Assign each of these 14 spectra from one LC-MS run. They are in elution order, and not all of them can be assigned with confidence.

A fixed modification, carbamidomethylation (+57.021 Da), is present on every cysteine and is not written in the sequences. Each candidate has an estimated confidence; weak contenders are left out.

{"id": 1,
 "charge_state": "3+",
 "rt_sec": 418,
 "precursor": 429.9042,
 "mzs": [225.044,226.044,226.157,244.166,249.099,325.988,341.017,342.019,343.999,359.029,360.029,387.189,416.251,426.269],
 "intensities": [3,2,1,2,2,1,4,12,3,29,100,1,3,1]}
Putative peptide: K(+72.02)PKSQETPATK via the M+1 peak
Conf.: 20%
Lower-ranked matches: KPK(+72.02)SQETPATK via the M+1 peak (15%)
Interpreted peaks (first sequence):
416.251,y4
426.269,b3

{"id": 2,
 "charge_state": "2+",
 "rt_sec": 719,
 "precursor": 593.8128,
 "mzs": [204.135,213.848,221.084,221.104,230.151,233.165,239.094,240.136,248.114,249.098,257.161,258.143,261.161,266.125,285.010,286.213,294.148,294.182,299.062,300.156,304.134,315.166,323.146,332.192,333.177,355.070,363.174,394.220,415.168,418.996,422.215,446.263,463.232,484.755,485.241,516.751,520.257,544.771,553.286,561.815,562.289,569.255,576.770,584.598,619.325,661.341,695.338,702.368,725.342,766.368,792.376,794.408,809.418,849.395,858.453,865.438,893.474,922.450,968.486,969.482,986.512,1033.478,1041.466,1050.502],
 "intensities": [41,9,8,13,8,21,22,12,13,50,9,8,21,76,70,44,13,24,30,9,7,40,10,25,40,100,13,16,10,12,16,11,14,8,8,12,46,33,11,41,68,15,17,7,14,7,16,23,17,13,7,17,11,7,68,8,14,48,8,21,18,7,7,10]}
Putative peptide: K(+72.02)IEHDVVM(+15.99)K
Conf.: 45%
Lower-ranked matches: none found
Interpreted peaks:
286.213,a2
561.815,p-CH4SO++
969.482,y8-NH3
794.408,b6
695.338,b5
893.474,b7
294.148,y2
809.418,y7-CH4SO
230.151,y2-CH4SO
485.241,y8-NH3++
968.486,y8-H2O

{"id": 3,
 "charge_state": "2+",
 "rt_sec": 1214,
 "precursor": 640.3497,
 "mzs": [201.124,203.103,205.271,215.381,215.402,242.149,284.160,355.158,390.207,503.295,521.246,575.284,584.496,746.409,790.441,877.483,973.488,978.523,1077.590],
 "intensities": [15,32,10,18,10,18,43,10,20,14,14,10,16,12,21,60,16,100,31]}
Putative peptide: TTVTSSK(+72.02)ISQR
Conf.: 90%
Lower-ranked matches: none found
Modified residues: lactylation on K7 | Calculated monoisotopic mass: 1278.6779 Da
Interpreted peaks:
978.523,y8
877.483,y7
284.160,b3-H2O
203.103,b2
1077.590,y9
790.441,y6
390.207,y3
201.124,internal TV
503.295,y4

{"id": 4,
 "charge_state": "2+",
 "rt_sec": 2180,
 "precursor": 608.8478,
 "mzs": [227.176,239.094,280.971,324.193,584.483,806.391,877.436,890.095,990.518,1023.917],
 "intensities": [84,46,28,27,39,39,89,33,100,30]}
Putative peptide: IIIAK(+72.02)ENSTR
Conf.: 40%
Lower-ranked matches: none found
Interpreted peaks:
990.518,y8
877.436,y7
227.176,b2
806.391,y6

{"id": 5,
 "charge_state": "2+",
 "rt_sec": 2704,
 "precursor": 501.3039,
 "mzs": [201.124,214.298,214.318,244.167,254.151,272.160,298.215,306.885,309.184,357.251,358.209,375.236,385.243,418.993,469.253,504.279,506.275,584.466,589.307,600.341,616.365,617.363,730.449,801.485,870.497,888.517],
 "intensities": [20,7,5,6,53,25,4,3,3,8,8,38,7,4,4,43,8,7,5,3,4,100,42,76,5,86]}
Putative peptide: ISAIIEK(+72.02)R
Conf.: 75%
Lower-ranked matches: none found
Interpreted peaks:
617.363,y4
888.517,y7
801.485,y6
254.151,b3-H2O
504.279,y3
730.449,y5
375.236,y2
272.160,b3
201.124,b2
357.251,a4
358.209,y2-NH3
385.243,b4
244.167,a3
298.215,internal AII
600.341,y4-NH3
309.184,y4++

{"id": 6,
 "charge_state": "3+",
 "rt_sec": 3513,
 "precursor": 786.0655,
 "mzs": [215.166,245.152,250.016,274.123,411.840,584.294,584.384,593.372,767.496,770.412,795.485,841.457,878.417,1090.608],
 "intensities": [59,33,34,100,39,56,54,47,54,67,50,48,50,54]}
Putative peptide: LCLTLHNNEGSYLAHTQGK(+72.02)K
Conf.: 35%
Lower-ranked matches: none found
Interpreted peaks:
274.123,b2
770.412,y6
878.417,y15++
841.457,y7

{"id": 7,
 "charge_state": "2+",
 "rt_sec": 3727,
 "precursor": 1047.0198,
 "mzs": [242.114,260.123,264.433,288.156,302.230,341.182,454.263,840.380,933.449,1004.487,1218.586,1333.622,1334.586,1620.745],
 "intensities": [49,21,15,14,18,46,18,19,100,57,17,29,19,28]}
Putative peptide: TASVLSK(+72.02)DDVAPESGDTTVK via the M+1 peak
Conf.: 40%
Lower-ranked matches: none found
Interpreted peaks:
933.449,y9
1004.487,y10
242.114,b3-H2O
341.182,b4-H2O
1333.622,y13
1620.745,y15
260.123,b3
454.263,b5-H2O
1218.586,y12
288.156,internal SK(+72.02)

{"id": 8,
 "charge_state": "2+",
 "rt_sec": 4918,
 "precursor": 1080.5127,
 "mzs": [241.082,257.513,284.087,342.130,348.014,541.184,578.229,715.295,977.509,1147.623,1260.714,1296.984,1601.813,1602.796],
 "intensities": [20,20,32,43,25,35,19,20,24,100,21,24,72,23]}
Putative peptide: EEGQDPDEIGIELEATSK(+72.02)K
Conf.: 35%
Lower-ranked matches: none found
Interpreted peaks:
1147.623,y10
1601.813,y14
342.130,internal PDE
541.184,b5-H2O
977.509,y8
1260.714,y11
241.082,b2-H2O

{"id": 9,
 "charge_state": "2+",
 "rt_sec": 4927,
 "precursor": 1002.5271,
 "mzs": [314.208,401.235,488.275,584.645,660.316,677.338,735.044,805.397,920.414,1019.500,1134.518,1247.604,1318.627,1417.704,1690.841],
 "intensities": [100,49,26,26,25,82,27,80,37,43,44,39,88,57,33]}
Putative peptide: LK(+72.02)SSVVALDVDQPGANYR
Conf.: 90%
Lower-ranked matches: none found
Modified residues: lactylation on K2 | Calculated monoisotopic mass: 2003.0324 Da
Interpreted peaks:
314.208,b2
1318.627,y12
677.338,y6
805.397,y7
1417.704,y13
401.235,b3
1134.518,y10
1019.500,y9
1247.604,y11
920.414,y8
1690.841,y16
488.275,b4
660.316,y6-NH3

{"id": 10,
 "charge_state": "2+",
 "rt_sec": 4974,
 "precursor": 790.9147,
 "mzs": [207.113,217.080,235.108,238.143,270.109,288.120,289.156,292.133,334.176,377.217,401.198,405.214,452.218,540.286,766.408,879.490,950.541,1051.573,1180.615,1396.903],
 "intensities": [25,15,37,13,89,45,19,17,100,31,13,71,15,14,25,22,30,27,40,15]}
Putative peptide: DTALETALNAK(+72.02)AYK
Conf.: 80%
Lower-ranked matches: DTALETALNAKAYK(+72.02) (10%)
Interpreted peaks (first sequence):
270.109,b3-H2O
288.120,b3
1180.615,y10
235.108,internal AY
950.541,y8
1051.573,y9
207.113,internal AY-CO
766.408,y6
879.490,y7
217.080,b2
401.198,b4

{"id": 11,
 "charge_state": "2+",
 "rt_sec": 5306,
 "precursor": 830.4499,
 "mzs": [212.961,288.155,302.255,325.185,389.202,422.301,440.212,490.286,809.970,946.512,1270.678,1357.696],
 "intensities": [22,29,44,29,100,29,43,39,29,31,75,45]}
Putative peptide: TK(+72.02)SPNLDLVETEIK via the M+1 peak
Conf.: 40%
Lower-ranked matches: none found
Interpreted peaks:
389.202,b3
1270.678,b11
1357.696,y12
440.212,internal PNLD
490.286,y4
946.512,y8
288.155,internal K(+72.02)S
325.185,internal PNL

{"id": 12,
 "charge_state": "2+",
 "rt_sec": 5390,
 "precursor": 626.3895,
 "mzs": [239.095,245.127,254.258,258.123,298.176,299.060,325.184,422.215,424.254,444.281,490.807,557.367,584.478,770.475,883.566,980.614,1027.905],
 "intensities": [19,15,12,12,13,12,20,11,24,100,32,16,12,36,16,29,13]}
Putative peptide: TGIPLNVLPK(+72.02)K
Conf.: 65%
Lower-ranked matches: TGIPLNVLPKK(+72.02) (10%)
Interpreted peaks (first sequence):
444.281,y3
770.475,y6
490.807,y8++
980.614,y8
424.254,internal PLNV
325.184,internal PLN
883.566,y7
557.367,y4
298.176,internal PK(+72.02)

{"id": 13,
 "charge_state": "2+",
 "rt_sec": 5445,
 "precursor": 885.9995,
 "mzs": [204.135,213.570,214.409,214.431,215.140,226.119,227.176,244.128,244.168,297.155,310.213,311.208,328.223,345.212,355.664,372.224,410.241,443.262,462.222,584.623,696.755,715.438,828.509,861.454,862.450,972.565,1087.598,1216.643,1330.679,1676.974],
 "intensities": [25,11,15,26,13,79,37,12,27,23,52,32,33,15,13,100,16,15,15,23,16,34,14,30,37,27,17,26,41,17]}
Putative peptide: ILTINEDGSLGLK(+72.02)TPK
Conf.: 90%
Lower-ranked matches: none found
Modified residues: lactylation on K13 | Calculated monoisotopic mass: 1769.9775 Da
Interpreted peaks:
310.213,b3-H2O
1330.679,y12
227.176,b2
715.438,y6
328.223,b3
244.168,y2
972.565,y9
1216.643,y11
1087.598,y10
345.212,y3
828.509,y7

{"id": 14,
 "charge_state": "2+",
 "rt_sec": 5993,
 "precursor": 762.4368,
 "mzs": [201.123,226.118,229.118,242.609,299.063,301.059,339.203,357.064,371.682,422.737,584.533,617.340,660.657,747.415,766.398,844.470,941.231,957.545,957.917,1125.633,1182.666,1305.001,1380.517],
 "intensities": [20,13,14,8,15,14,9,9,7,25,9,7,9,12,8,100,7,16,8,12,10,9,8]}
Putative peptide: DLIGPALPPGFK(+72.02)AR
Conf.: 40%
Lower-ranked matches: none found
Interpreted peaks:
844.470,y7
422.737,y7++
201.123,a2
957.545,y8
229.118,b2
226.118,internal GPA
747.415,y6
1125.633,y10
1182.666,y11
339.203,internal IGPA

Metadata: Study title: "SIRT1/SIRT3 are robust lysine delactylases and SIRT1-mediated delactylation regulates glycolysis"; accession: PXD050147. Derived from Homo sapiens. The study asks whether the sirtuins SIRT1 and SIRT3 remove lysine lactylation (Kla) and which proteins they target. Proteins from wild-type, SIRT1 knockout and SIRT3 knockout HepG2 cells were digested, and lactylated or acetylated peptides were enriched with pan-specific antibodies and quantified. The sample: strain: HepG2; material: cells; health: hepatoblastoma; genotype: SIRT1 knockout; extract: lysine lactylation peptide enrichment (pan anti-Kla). Cleavage enzyme: trypsin. Run on Q Exactive HF, fragmented with HCD.